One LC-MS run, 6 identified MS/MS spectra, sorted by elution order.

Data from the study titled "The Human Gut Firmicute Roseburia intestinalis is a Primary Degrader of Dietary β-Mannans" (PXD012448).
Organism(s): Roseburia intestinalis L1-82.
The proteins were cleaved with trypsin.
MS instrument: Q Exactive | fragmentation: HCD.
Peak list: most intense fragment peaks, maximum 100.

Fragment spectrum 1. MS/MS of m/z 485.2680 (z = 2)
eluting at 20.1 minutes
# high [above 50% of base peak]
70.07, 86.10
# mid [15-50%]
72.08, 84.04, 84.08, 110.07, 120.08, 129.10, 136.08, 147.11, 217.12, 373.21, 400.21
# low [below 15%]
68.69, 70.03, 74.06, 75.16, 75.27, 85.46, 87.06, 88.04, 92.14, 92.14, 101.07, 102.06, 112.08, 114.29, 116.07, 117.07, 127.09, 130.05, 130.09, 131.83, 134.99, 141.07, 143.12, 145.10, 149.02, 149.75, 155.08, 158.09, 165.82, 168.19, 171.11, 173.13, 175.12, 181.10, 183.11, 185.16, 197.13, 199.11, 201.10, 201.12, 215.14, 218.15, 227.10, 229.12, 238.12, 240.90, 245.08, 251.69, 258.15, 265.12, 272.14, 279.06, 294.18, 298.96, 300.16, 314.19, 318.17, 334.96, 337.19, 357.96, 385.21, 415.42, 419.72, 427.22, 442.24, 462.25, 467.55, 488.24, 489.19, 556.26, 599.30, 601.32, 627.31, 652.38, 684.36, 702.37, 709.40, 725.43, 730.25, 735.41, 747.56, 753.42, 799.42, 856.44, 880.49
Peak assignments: 147.11: y1 | 373.21: y3 | 488.24: y4 | 601.32: y5 | 702.37: y6 | 799.42: y7 | 400.21: y7 2+ | 856.44: y8 | 171.11: b2 | 129.10: y1-H2O | 130.09: y1-NH3 | 258.15: y2-H2O | 684.36: y6-H2O | 419.72: y8-H2O 2+ | 143.12: a2 | 127.09: internal GP-CO | 155.08: internal GP | 181.10: internal PT-H2O | 197.13: internal TL-H2O | 199.11: internal PT | 201.12: internal LD-CO | 215.14: internal TL | 227.10: internal PE | 229.12: internal LD | 427.22: internal PTLD | 70.07: P immonium | 74.06: T immonium | 84.04: E-H2O immonium | 84.08: K-NH3 immonium | 86.10: L/I immonium | 88.04: D immonium | 102.06: E immonium
Rank 1: LGPTLDPEK
ID confidence: almost certain
Modifications: none

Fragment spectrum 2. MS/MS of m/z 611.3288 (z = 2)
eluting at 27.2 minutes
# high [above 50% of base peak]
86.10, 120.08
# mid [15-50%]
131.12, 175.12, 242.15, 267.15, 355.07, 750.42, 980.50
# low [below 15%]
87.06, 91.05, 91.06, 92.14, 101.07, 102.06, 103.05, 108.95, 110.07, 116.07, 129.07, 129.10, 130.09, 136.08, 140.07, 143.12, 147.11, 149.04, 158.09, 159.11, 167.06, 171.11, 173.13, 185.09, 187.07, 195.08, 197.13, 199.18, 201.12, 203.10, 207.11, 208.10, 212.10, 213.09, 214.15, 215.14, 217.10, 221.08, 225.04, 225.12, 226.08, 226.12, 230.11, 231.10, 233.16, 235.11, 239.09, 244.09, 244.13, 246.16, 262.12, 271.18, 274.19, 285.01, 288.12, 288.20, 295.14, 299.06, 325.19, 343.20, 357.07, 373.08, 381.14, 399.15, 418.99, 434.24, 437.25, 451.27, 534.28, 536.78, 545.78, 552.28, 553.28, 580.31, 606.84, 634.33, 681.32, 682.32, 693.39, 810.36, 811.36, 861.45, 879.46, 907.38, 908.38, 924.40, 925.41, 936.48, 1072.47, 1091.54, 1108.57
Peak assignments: 175.12: y1 | 288.20: y2 | 451.27: y3 | 580.31: y4 | 693.39: y5 | 750.42: y6 | 879.46: y7 | 980.50: y8 | 1108.57: y9 | 242.15: b2 | 343.20: b3 | 158.09: y1-NH3 | 271.18: y2-NH3 | 434.24: y3-NH3 | 861.45: y7-H2O | 1091.54: y9-NH3 | 545.78: y9-H2O 2+ | 225.12: b2-NH3 | 325.19: b3-H2O | 214.15: a2 | 143.12: internal GI-CO | 171.11: internal GI | 187.07: internal EG | 203.10: internal TE-CO | 212.10: internal QT-H2O | 213.09: internal TE-H2O | 230.11: internal QT | 231.10: internal TE | 288.12: internal TEG | 86.10: L/I immonium | 101.07: Q immonium | 102.06: E immonium | 136.08: Y immonium
Rank 1: IQTEGIEYLR
ID confidence: almost certain
Modifications: none
Likely co-fragmented peptide: FFNEEDYVR, charge 2, m/z 609.78; its peaks: 274.19: y2 | 295.14: b2 | 437.25: y3 | 552.28: y4 | 681.32: y5 | 810.36: y6 | 924.40: y7

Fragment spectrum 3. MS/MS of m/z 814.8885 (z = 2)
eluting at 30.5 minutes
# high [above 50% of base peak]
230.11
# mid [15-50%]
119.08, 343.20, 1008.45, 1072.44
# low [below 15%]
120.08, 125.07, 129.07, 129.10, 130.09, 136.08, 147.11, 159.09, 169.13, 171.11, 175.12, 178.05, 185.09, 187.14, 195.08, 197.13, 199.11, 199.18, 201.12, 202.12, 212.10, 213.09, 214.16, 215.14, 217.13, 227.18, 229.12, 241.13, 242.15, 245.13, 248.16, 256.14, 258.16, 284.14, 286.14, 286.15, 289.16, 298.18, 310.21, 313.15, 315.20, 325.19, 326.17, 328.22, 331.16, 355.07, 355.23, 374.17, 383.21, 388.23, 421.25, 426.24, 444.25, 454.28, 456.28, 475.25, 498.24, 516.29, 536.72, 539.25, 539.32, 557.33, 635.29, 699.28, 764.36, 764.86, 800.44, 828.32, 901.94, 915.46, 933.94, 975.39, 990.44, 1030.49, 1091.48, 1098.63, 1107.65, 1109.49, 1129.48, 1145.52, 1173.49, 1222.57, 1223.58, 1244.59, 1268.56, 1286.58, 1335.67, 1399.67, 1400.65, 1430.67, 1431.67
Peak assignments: 147.11: y1 | 248.16: y2 | 539.25: y5 | 699.28: y6 | 828.32: y7 | 975.39: y8 | 1072.44: y9 | 536.72: y9 2+ | 1173.49: y10 | 1286.58: y11 | 1399.67: y12 | 764.36: y13 2+ | 230.11: b2 | 343.20: b3 | 456.28: b4 | 557.33: b5 | 129.10: y1-H2O | 130.09: y1-NH3 | 475.25: y5-CH4SO | 635.29: y6-CH4SO | 1008.45: y9-CH4SO | 1109.49: y10-CH4SO | 1222.57: y11-CH4SO | 1268.56: y11-H2O | 1335.67: y12-CH4SO | 212.10: b2-H2O | 213.09: b2-NH3 | 325.19: b3-H2O | 326.17: b3-NH3 | 539.32: b5-H2O | 202.12: a2 | 315.20: a3 | 171.11: internal TP-CO | 187.14: internal LT-CO | 197.13: internal LT-H2O | 199.11: internal TP | 199.18: internal IL-CO | 214.16: internal QI-CO | 215.14: internal LT | 217.13: internal PF-CO | 227.18: internal IL | 242.15: internal QI | 245.13: internal PF | 310.21: internal ILT-H2O | 328.22: internal ILT | 355.23: internal QIL | 374.17: internal PFE | 120.08: F immonium | 764.86: y13 2+ iso1 | 1223.58: y11-CH4SO iso1
Rank 1: TQILTPFEC(+57.02)GSM(+15.99)TK
ID confidence: almost certain
Modifications: carbamidomethylation on C9 and oxidation on M12

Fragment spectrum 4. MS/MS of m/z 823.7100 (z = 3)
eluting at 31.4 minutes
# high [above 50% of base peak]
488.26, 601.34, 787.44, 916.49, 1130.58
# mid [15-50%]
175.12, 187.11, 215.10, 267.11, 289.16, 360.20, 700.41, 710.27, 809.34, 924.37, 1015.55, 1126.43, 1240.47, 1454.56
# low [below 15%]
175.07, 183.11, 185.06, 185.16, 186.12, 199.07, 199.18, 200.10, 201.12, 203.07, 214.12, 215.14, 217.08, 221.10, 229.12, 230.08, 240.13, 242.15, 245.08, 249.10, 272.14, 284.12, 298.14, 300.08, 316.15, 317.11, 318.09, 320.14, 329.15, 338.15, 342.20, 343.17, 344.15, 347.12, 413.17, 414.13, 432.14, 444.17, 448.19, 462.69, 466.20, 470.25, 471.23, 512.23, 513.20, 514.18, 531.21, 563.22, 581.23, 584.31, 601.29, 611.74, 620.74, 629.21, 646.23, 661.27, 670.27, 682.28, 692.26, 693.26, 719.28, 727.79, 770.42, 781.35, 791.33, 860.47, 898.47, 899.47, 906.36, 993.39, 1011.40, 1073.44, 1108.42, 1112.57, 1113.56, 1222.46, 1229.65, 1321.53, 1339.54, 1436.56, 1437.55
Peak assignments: 175.12: y1 | 289.16: y2 | 360.20: y3 | 488.26: y4 | 601.34: y5 | 700.41: y6 | 787.44: y7 | 916.49: y8 | 1015.55: y9 | 1130.58: y10 | 1229.65: y11 | 267.11: b2 | 338.15: b3 | 466.20: b4 | 581.23: b5 | 710.27: b6 | 809.34: b7 | 924.37: b8 | 462.69: b8 2+ | 1011.40: b9 | 1126.43: b10 | 1240.47: b11 | 620.74: b11 2+ | 1339.54: b12 | 670.27: b12 2+ | 1454.56: b13 | 727.79: b13 2+ | 272.14: y2-NH3 | 343.17: y3-NH3 | 470.25: y4-H2O | 471.23: y4-NH3 | 584.31: y5-NH3 | 770.42: y7-NH3 | 898.47: y8-H2O | 899.47: y8-NH3 | 1112.57: y10-H2O | 1113.56: y10-NH3 | 249.10: b2-H2O | 320.14: b3-H2O | 448.19: b4-H2O | 563.22: b5-H2O | 692.26: b6-H2O | 347.12: b6-NH3 2+ | 791.33: b7-H2O | 906.36: b8-H2O | 993.39: b9-H2O | 1108.42: b10-H2O | 1222.46: b11-H2O | 611.74: b11-H2O 2+ | 1321.53: b12-H2O | 661.27: b12-H2O 2+ | 1436.56: b13-H2O | 1437.55: b13-NH3 | 719.28: b13-NH3 2+ | 682.28: a6 | 781.35: a7 | 175.07: internal DS-CO | 185.06: internal DS-H2O | 186.12: internal NV-CO | 187.11: internal SV | 199.07: internal ES-H2O | 200.10: internal AQ | 201.12: internal EV-CO | 203.07: internal DS | 214.12: internal NV | 215.10: internal VD | 217.08: internal ES | 229.12: internal EV | 230.08: internal DN | 242.15: internal LQ | 245.08: internal DE | 298.14: internal VES-H2O | 300.08: internal DSD-H2O | 316.15: internal VES | 317.11: internal SDN | 318.09: internal DSD | 329.15: internal DNV | 344.15: internal DEV | 432.14: internal DSDN | 444.17: internal AQDE
Rank 1: EHAQDEVDSDNVDVESVLQANR
ID confidence: almost certain
Modifications: none

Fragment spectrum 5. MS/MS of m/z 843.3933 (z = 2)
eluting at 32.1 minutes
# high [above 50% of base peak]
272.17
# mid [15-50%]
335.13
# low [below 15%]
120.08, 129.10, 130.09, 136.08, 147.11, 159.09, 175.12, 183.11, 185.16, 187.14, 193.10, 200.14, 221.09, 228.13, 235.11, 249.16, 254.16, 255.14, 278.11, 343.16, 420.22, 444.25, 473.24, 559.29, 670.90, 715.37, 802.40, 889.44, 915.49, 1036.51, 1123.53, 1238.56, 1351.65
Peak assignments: 175.12: y1 | 272.17: y2 | 559.29: y5 | 715.37: y7 | 802.40: y8 | 889.44: y9 | 1036.51: y10 | 1123.53: y11 | 1238.56: y12 | 1351.65: y13 | 221.09: b2 | 335.13: b3 | 254.16: y2-H2O | 255.14: y2-NH3 | 193.10: a2 | 200.14: internal NI-CO | 228.13: internal NI | 235.11: internal SF | 278.11: internal YN | 343.16: internal NID | 120.08: F immonium | 136.08: Y immonium
Rank 1: GYNIDSFSSGVTADPR
ID confidence: almost certain
Modifications: none

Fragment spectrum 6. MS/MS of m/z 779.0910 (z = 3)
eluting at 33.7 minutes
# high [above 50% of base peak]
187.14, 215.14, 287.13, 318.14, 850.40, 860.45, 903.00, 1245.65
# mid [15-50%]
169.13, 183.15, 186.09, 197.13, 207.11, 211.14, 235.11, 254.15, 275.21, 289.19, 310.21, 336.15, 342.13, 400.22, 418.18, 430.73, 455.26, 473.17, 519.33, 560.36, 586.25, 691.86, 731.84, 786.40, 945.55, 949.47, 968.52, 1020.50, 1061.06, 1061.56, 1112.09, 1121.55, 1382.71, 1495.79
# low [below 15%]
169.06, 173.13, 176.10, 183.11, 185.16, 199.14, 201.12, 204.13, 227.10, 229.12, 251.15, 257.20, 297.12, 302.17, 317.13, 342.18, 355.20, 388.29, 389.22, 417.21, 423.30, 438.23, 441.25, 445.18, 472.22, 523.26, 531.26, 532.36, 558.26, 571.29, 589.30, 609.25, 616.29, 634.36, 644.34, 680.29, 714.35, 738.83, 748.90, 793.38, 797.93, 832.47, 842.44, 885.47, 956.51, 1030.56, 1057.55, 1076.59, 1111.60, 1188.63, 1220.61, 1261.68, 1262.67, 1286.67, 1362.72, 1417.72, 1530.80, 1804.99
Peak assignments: 275.21: y2 | 388.29: y3 | 519.33: y4 | 634.36: y5 | 860.45: y7 | 430.73: y7 2+ | 1030.56: y9 | 1188.63: y11 | 1245.65: y12 | 1382.71: y13 | 691.86: y13 2+ | 1495.79: y14 | 797.93: y15 2+ | 1804.99: y17 | 903.00: y17 2+ | 968.52: y18 2+ | 1061.06: y20 2+ | 1111.60: y21 2+ | 215.14: b2 | 400.22: b4 | 531.26: b5 | 1362.72: b14 | 257.20: y2-H2O | 842.44: y7-H2O | 956.51: y8-NH3 | 197.13: b2-H2O | 254.15: b3-H2O | 644.34: b13-H2O 2+ | 187.14: a2 | 287.13: internal TGQ | 310.21: internal PLV | 317.13: internal GQM | 342.13: internal PED | 342.18: internal MPL | 418.18: internal TGQM | 423.30: internal PLVL | 441.25: internal MPLV | 473.17: internal PEDM | 560.36: internal PLVLH | 586.25: internal PEDMI | 714.35: internal PEDMIK | 1061.56: y20 2+ iso1 | 1112.09: y21 2+ iso1
Rank 1: LTGQMPLVLHGGTGIPEDMIKK
ID confidence: almost certain
Modifications: none